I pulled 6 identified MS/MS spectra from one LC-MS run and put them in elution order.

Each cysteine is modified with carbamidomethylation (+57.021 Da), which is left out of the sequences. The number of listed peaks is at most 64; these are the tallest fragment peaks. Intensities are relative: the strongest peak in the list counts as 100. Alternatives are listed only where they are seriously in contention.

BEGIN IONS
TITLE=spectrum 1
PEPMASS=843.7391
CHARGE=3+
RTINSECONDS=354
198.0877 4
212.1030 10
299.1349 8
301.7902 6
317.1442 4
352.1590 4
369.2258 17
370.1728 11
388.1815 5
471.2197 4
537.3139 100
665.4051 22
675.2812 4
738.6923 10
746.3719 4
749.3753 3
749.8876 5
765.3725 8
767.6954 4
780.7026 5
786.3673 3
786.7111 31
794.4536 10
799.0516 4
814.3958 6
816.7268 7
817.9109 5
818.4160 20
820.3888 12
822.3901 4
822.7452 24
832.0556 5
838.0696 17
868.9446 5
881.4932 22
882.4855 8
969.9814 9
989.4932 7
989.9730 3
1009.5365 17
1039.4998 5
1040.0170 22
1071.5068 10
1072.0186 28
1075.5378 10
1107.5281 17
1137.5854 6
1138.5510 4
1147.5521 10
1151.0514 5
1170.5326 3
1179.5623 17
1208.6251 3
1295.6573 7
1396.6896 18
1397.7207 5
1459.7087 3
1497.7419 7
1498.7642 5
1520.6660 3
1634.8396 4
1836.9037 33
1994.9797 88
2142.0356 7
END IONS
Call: ATGSAM[Oxidation]GTTTHTTSAQQSEKPAPPR (near certain)
PTMs: oxidation on M6
Calculated mass: 2528.1925 Da
Cleavages seen: 17 of 24
Taxon: Sordaria macrospora
Neutral mass: 2528.195 Da
Residues the ladder does not order: A1-T2, G3-S4, G7-T8, P21-A22, P23-R25
Peak annotations: 369.2258: y3, 537.3139: y5, 665.4051: y6, 794.4536: y7, 881.4932: y8, 1009.5365: y9, 1137.5854: y10, 1208.6251: y11, 1295.6573: y12, 1396.6896: y13, 1497.7419: y14, 749.3753: y14²⁺, 1634.8396: y15, 817.9109: y15²⁺, 1836.9037: y17, 1994.9797: y19, 2142.0356: y20, 1071.5068: y20²⁺, 786.3673: y23³⁺, 317.1442: b4, 388.1815: b5, 1520.6660: b16, 989.4932: y19-NH3²⁺, 1170.5326: y23-NH3²⁺, 212.1030: b3-H2O, 299.1349: b4-H2O, 370.1728: b5-H2O, 471.2197: b6-CH4SO, 675.2812: b8-H2O, 838.0696: precursor-NH3³⁺

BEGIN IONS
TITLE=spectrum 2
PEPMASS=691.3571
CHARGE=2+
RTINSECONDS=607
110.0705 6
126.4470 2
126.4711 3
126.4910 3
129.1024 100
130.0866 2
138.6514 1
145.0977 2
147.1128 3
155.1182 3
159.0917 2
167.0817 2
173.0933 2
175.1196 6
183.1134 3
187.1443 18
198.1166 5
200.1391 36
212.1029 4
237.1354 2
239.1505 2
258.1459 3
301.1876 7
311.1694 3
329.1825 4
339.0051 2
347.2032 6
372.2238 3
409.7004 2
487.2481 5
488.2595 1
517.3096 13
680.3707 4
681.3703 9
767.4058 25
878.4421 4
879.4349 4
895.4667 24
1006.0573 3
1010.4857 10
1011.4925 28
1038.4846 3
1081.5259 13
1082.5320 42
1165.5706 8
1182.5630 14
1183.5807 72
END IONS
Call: AKTADQSYGITAR (near certain)
PTMs: none
Calculated mass: 1380.6997 Da
Cleavages seen: 9 of 12
Taxon: Sordaria macrospora
Neutral mass: 1380.700 Da
Residues the ladder does not order: A1-K2, G9-I10, T11-A12
Peak annotations: 175.1196: y1, 347.2032: y3, 517.3096: y5, 680.3707: y6, 767.4058: y7, 895.4667: y8, 1010.4857: y9, 1081.5259: y10, 1182.5630: y11, 200.1391: b2, 301.1876: b3, 372.2238: b4, 487.2481: b5, 878.4421: y8-NH3, 183.1134: b2-NH3

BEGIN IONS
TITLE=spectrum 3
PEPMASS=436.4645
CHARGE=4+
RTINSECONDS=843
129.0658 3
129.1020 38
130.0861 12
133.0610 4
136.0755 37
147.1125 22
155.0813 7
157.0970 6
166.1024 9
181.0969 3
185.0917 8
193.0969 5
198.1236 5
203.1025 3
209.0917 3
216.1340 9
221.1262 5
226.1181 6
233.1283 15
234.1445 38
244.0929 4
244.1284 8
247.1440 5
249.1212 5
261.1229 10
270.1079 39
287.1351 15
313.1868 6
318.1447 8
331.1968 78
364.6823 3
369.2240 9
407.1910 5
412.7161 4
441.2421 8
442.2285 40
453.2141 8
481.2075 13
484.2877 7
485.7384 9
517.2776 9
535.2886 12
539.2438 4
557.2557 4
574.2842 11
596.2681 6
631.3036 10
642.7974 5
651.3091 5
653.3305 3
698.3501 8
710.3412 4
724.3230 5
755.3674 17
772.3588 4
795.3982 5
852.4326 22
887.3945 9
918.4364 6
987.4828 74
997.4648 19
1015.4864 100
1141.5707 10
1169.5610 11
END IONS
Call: KDKYPYGYPGDQPSK (near certain)
PTMs: none
Calculated mass: 1741.8312 Da
Cleavages seen: 10 of 14
Taxon: Sordaria macrospora
Neutral mass: 1741.829 Da
Residues the ladder does not order: K1-D2, K3-Y4, P5-Y6, G7-Y8
Peak annotations: 147.1125: y1, 234.1445: y2, 331.1968: y3, 166.1024: y3²⁺, 574.2842: y5, 631.3036: y6, 364.6823: y7²⁺, 244.1284: b2, 535.2886: b4, 795.3982: b6, 1015.4864: b8, 1169.5610: b10, 642.7974: b11²⁺, 129.1020: y1-H2O, 130.0861: y1-NH3, 313.1868: y3-H2O, 157.0970: y3-H2O²⁺, 441.2421: y4-H2O, 442.2285: y4-NH3, 221.1262: y4-H2O²⁺, 557.2557: y5-NH3, 710.3412: y7-H2O, 596.2681: y11-NH3²⁺, 226.1181: b2-H2O, 517.2776: b4-H2O, 216.1340: a2, 1141.5707: a10, 155.0813: internal-PG, 185.0917: internal-PS, 233.1283: internal-YP-CO, 244.0929: internal-DQ, 261.1229: internal-YP, 270.1079: internal-PGD, 318.1447: internal-PYG, 407.1910: internal-DKY, 481.2075: internal-YPYG, 136.0755: imm(Y)

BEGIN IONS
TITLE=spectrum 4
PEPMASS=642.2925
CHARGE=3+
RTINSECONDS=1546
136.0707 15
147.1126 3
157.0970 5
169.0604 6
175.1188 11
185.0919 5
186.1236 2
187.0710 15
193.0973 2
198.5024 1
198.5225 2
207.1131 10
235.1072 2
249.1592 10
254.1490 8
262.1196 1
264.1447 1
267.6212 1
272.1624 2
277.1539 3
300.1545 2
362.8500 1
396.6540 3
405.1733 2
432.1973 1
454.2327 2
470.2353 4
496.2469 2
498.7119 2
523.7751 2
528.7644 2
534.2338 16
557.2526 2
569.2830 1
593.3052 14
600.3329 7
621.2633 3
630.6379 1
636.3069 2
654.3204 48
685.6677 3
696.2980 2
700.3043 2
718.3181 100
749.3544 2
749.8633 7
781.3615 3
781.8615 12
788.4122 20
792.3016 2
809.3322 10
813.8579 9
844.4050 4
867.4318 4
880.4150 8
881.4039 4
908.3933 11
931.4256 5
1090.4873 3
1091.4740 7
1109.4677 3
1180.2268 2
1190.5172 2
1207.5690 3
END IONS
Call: EGIPGHM[Oxidation]QQGGVPSPM[Oxidation]DR (very likely)
PTMs: oxidation on M7 and oxidation on M16
Calculated mass: 1923.8567 Da
Cleavages seen: 8 of 17
Taxon: Sordaria macrospora
Neutral mass: 1923.856 Da
Residues the ladder does not order: E1-G2, P4-G5, H6-Q9, G10-V12, P15-D17
Peak annotations: 175.1188: y1, 534.2338: y4, 267.6212: y4²⁺, 621.2633: y5, 718.3181: y6, 931.4256: y9, 187.0710: b2, 300.1545: b3, 454.2327: b5, 1207.5690: b12, 470.2353: y4-CH4SO, 654.3204: y6-CH4SO, 700.3043: y6-H2O, 867.4318: y9-CH4SO, 169.0604: b2-H2O, 1090.4873: b11-H2O, 1091.4740: b11-NH3, 1190.5172: b12-NH3, 272.1624: a3, 157.0970: internal-GV, 185.0919: internal-PS, 254.1490: internal-GVP

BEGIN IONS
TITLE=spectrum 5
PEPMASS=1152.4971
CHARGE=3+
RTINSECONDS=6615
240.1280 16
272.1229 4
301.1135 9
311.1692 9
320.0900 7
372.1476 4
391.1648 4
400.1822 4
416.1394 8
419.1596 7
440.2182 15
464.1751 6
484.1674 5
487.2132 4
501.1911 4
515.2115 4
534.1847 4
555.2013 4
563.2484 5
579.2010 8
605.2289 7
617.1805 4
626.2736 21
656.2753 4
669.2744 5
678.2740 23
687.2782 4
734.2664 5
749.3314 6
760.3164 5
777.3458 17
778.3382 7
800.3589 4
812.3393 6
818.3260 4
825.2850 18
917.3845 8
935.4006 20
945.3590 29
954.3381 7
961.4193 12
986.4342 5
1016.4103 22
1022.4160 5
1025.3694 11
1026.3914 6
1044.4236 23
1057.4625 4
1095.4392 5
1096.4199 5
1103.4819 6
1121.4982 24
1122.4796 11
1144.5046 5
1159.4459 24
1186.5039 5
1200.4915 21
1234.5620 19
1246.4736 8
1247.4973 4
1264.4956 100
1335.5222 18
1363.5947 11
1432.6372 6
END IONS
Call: VYDGQDVSAWIESVADNAEAAPAAAEGEGM[Oxidation]DVDS (very likely)
PTMs: oxidation on M30
Calculated mass: 3454.4631 Da
Cleavages seen: 13 of 33
Taxon: Sordaria macrospora
Neutral mass: 3454.469 Da
Residues the ladder does not order: V1-Q5, S8-A9, S13-A20, P22-A23, G27-S34
Peak annotations: 825.2850: y8, 954.3381: y9, 1025.3694: y10, 1096.4199: y11, 1264.4956: y13, 1335.5222: y14, 563.2484: b5, 678.2740: b6, 777.3458: b7, 935.4006: b9, 1121.4982: b10, 1234.5620: b11, 1363.5947: b12, 1200.4915: y13-CH4SO, 1246.4736: y13-H2O, 760.3164: b7-NH3, 917.3845: b9-H2O, 1103.4819: b10-H2O, 1432.6372: b13-H2O, 272.1229: internal-AEA, 301.1135: internal-DGQ, 311.1692: internal-AAPA, 320.0900: internal-GM[Oxidation]D, 372.1476: internal-ADNA, 400.1822: internal-GQDV, 416.1394: internal-DGQD, 419.1596: internal-GM[Oxidation]DV, 464.1751: internal-YDGQ

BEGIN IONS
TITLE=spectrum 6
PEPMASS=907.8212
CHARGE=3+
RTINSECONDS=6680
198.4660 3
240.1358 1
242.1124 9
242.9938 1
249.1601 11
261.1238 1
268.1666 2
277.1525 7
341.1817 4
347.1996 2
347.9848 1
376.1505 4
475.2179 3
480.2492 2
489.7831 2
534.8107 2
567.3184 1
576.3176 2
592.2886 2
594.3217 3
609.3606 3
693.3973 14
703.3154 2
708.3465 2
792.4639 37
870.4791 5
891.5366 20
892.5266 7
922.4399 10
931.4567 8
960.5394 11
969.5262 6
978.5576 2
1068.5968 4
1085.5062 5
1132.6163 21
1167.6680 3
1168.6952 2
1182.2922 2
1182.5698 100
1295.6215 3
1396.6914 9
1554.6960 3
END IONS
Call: YLPPATQVVVVSATLPYDVLDMTTK (very likely)
PTMs: none
Calculated mass: 2720.4347 Da
Cleavages seen: 12 of 24
Taxon: Sordaria macrospora
Neutral mass: 2720.442 Da
Residues the ladder does not order: Y1-L2, P3-V8, S12-A13, D18-V19, L20-D21, M22-K25
Peak annotations: 480.2492: y4, 708.3465: y6, 922.4399: y8, 1085.5062: y9, 1182.5698: y10, 1295.6215: y11, 1396.6914: y12, 277.1525: b2, 870.4791: b8, 969.5262: b9, 1068.5968: b10, 1167.6680: b11, 249.1601: a2, 261.1238: internal-PY, 376.1505: internal-PYD, 475.2179: internal-PYDV, 594.3217: internal-PPATQV

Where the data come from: Sample species: Sordaria macrospora. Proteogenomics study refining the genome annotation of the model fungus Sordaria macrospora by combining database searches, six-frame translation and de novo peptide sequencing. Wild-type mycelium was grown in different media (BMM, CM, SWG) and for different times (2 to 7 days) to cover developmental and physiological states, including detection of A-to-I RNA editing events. Enzyme: trypsin.